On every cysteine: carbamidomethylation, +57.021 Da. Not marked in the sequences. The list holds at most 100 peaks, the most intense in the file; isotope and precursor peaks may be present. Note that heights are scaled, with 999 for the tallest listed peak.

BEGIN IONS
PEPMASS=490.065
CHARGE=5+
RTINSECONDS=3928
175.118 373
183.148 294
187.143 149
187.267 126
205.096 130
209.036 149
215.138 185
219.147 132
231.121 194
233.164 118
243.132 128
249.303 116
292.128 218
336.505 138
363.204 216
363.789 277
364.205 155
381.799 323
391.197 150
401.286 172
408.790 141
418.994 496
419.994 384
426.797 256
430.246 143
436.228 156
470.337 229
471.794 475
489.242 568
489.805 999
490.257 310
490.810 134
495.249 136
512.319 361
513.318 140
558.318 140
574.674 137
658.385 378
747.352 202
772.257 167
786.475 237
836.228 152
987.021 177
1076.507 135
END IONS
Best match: AKESDHALHQTLESLKEQILR
Estimated confidence: probable, 90%
Formula: C105H176N32O35 | Calculated mass: 2445.2976 Da | Bond coverage: 6 of 20 | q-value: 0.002 | Order taken from the database: A1-H9, Q10-L12, E13-L15, E17-Q18
Fragment ions: y1 (175.118), y3 (401.286), b9^2 (495.249), y4-NH3 (512.319), y4-NH3 13C (513.318), y9^2 (558.318), y5 (658.385), y6 (786.475)

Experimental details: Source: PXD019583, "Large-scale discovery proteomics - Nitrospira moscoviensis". Organism(s): Nitrospira moscoviensis. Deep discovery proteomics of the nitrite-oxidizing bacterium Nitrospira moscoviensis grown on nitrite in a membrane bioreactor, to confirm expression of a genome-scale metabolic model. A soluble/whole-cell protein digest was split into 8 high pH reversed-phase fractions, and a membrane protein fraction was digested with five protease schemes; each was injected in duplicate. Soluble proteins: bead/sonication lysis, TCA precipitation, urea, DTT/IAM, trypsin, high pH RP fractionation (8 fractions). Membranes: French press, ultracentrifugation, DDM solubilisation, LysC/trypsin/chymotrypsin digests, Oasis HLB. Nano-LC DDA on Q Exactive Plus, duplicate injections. Experimental condition: run type: fraction series; strain: M-1; genome: NZ_CP011801.1; material: cells; medium: NOB mineral salts medium with nitrite; setting: membrane bioreactor, steady state; extract: soluble protein fraction, high pH reversed-phase fractionated; fraction: high pH fraction 6. Peptides were produced with trypsin as the protease.